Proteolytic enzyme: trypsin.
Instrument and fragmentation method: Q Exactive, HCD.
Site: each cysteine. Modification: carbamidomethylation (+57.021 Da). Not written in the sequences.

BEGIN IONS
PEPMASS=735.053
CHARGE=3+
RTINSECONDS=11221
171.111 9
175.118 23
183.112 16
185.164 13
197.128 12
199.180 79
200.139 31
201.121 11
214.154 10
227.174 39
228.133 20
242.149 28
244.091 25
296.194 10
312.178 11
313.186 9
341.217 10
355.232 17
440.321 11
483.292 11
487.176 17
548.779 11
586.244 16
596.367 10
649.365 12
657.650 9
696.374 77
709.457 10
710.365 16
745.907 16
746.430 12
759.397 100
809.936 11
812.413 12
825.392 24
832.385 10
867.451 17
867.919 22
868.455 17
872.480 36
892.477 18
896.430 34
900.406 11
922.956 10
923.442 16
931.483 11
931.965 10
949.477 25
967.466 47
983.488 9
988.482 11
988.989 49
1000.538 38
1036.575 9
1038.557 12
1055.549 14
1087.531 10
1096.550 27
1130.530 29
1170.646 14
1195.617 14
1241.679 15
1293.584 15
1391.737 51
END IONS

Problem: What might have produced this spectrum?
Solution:
- LIDQDQVPVVFGGWTSASRK - 0.99

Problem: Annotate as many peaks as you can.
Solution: {"a2": 199.180, "y13++": 696.374, "y13": 1391.737, "y18++": 988.989, "b2": 227.174, "y10": 1096.550, "y9": 949.477, "internal-DQDQ": 487.176, "y16++": 867.451, "y14++": 745.907, "y11": 1195.617, "y6": 649.365, "b7": 812.413, "y10++": 548.779, "y17++": 931.483, "y15++": 809.936, "internal-VPV": 296.194}
Further peaks fit a co-eluting peptide: QVLQALEQYYAADNANVHR [z=3] - y1 175.118, b2 228.133, y2 312.178, b3 341.217, y6 710.365, y7 825.392, y8 896.430, y9 967.466, y10 1130.530